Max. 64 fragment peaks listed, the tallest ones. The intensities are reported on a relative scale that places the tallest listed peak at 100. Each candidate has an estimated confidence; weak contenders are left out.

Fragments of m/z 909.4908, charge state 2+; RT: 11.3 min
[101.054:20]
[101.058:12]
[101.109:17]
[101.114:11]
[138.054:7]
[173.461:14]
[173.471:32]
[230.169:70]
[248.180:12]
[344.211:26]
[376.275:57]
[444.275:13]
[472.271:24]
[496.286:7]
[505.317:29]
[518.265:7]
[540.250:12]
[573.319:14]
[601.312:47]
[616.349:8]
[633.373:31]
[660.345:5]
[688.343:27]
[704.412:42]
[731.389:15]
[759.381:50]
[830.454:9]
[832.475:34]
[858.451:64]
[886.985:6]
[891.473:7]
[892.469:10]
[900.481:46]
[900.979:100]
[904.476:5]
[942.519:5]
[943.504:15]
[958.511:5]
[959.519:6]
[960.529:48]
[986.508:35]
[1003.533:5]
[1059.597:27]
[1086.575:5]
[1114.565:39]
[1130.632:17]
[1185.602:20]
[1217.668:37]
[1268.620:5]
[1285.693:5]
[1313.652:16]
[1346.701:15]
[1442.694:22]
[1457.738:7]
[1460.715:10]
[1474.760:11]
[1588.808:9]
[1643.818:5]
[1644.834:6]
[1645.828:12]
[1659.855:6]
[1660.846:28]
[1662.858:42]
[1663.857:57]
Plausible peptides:
1. (tmt)-NQESAVQQAQEK(tmt) | 99%
PTMs: a TMT 6/10/11-plex tag on the N-terminus and a TMT 6/10/11-plex tag on K12 | Elemental formula: C70[13C]8H130N20[15N]2O27 | Theoretical neutral mass: 1816.9685 Da | Mass error: -0.8 ppm | Measured neutral mass: 1816.967 Da
Peak identities: y1 = 376.28, y2 = 505.32, y3 = 633.37, y4 = 704.41, y5 = 832.48, y6 = 960.53, y7 = 1059.60, y8 = 1130.63, y9 = 1217.67, y10 = 1346.70, y11 = 1474.76, b1 = 344.21, b2 = 472.27, b3 = 601.31, b4 = 688.34, b5 = 759.38, b6 = 858.45, b7 = 986.51, b8 = 1114.57, b9 = 1185.60, b10 = 1313.65, b11 = 1442.69, y3-NH3 = 616.35, y6-H2O = 942.52, y6-NH3 = 943.50, y11-NH3 = 1457.74, a2 = 444.28, a3 = 573.32, a4 = 660.35, a5 = 731.39, a6 = 830.45, a7 = 958.51, a8 = 1086.58, parent-H2O++ = 900.48, parent-NH3++ = 900.98, intact tag = 230.17

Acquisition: Sample species: Thermochaetoides thermophila. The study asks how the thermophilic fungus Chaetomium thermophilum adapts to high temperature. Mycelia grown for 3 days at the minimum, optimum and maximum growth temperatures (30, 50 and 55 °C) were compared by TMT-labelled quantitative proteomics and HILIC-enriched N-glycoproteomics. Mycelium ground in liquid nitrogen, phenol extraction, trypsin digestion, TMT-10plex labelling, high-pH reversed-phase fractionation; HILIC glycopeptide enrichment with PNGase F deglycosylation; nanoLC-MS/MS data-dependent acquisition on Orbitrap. Recorded for this sample: strain: CGMCC 3.17990; material: mycelium; medium: CCM medium; time: 3 days growth; temperature: 30, 50 and 55 °C mixed in one TMT set; fraction: 5. Peptides were generated by digestion with trypsin. Mass spectrometer: Q Exactive Plus. Fragmentation method: HCD.